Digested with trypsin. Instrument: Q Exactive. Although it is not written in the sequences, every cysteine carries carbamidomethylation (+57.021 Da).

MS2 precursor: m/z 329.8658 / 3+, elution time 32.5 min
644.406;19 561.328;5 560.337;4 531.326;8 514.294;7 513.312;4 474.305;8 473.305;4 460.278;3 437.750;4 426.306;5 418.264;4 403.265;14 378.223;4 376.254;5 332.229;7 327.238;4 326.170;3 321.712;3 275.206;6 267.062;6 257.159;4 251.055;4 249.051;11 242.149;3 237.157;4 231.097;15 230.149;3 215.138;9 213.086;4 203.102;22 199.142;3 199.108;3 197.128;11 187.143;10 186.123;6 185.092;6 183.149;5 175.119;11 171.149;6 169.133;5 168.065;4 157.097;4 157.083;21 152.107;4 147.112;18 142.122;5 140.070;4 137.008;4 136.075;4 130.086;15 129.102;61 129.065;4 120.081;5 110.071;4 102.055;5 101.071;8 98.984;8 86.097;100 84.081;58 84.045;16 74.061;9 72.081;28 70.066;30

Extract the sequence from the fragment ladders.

The 3+ precursor ion, m/z 329.8658, has neutral mass 986.576 Da.

y series read C-terminus first; origin at water plus a proton (19.018):
y1 147.112: +128.094 = K
y2 275.206: +128.094 = K
y3 332.229: +57.023 = G
y4 403.265: +71.036 = A
y5 531.326: +128.061 = Q
y6 644.406: +113.080 = L/I
What remains between the final y ion and the whole peptide (MH+)? 343.18 = a gap, not read here

These steps get as far as (343.18 Da)LQAGKK, leaving the gaps open. Mass does not tell L from I, so L stands for either.

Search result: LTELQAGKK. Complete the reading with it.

LTE accounts for the 343.18 gap (calc. 343.174).
Its calculated mass is 986.576 Da, and the precursor gives 986.576.

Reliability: 99%
Annotated peaks: y1+ 147.11 | y1++ 74.06 | y2+ 275.21 | y3+ 332.23 | y4+ 403.27 | y5+ 531.33 | y6+ 644.41 | y8++ 437.75 | b2+ 215.14 | y1-H2O+ 129.10 | y1-NH3+ 130.09 | y5-NH3+ 514.29 | y7-H2O++ 378.22 | b2-H2O+ 197.13 | b3-H2O+ 326.17 | a2+ 187.14 | int(AGK) 257.16 | E-H2O immonium 84.05 | K-NH3 immonium 84.08 | L/I immonium 86.10 | Q immonium 101.07 | E immonium 102.06